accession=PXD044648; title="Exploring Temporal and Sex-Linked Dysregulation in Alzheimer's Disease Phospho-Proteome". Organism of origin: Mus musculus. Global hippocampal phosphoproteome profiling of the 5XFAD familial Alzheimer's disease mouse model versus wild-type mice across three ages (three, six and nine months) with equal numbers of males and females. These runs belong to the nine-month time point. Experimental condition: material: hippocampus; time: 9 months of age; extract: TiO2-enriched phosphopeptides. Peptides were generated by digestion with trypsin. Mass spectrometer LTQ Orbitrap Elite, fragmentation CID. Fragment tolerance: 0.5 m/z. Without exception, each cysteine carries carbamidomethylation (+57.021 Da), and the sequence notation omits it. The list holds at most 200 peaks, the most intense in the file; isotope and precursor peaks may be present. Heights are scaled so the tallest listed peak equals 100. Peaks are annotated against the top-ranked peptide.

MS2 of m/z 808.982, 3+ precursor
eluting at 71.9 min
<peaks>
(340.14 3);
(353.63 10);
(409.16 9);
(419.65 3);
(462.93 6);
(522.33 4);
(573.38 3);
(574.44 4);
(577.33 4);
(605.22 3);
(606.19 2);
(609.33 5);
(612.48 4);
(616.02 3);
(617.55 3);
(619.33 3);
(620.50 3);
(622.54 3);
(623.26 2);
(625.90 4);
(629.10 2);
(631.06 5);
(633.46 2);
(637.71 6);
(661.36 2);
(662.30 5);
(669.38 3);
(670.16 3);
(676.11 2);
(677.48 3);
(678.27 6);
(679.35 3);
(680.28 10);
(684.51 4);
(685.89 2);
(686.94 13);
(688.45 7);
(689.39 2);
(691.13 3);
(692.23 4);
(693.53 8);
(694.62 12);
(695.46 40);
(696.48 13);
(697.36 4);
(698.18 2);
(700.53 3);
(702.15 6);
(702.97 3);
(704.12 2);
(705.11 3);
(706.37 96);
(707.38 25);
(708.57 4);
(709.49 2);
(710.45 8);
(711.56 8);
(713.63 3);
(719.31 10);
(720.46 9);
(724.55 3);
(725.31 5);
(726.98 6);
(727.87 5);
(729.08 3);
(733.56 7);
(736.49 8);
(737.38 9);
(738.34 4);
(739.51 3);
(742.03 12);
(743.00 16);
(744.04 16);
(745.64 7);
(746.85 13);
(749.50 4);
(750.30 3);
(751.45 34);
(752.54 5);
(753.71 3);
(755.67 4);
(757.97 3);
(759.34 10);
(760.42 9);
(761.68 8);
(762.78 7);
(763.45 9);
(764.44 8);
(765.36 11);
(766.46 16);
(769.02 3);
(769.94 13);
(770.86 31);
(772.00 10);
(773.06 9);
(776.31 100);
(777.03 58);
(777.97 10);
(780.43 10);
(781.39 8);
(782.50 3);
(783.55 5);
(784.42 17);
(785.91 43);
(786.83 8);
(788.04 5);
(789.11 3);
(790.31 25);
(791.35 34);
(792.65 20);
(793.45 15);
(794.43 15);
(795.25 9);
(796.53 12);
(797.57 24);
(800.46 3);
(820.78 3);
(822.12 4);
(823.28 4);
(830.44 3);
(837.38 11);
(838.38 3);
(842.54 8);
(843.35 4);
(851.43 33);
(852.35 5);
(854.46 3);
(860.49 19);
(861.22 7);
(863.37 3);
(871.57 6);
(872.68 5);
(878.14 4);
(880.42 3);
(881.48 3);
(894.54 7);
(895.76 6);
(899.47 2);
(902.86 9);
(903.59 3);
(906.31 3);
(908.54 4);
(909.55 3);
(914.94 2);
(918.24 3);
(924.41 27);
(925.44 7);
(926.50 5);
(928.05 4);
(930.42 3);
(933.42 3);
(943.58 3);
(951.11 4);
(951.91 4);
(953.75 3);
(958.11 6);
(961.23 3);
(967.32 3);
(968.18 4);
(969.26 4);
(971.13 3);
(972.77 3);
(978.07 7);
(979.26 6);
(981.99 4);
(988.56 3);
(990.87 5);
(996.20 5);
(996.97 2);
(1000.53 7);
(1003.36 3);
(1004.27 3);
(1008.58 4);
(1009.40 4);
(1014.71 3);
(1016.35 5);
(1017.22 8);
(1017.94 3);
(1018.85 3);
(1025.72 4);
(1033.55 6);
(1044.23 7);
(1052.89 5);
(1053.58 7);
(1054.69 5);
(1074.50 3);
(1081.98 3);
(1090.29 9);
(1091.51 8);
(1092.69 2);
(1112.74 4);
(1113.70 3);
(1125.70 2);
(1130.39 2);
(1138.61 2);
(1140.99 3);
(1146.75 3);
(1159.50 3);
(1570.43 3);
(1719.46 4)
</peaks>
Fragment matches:
353.63,y6(2+)
409.16,y3
522.33,y4
605.22,b5
609.33,y5
686.94,b11(2+)
706.37,y6
707.38,y6+i
751.45,b12(2+)
769.94,y13(2+)
776.31,parent-H3PO4(3+)
785.91,b13-H2O(2+)
837.38,y7
838.38,y7+i
851.43,b14-H2O(2+)
860.49,b14(2+)
924.41,y8
925.44,y8+i
1053.58,y9
1054.69,y9+i
1130.39,b9
1719.46,b14
Leading candidate: LM[+15.9949]DDNDS[+79.9663]ENNQESMPSLSFR
Match confidence: 99%
Lower-ranked matches: none found
Intensity explained: 30% | Backbone bonds with an ion: 10 of 19 | Protein match: A-type voltage-gated potassium channel KCND3 (Kcnd3, Q9Z0V1) | Position in protein: 147-166 | Organism: Mus musculus | Neutral mass: 2423.924 Da | Order taken from the database: L1-N5, D6-S7, E8-N9, N10-Q11, S18-R20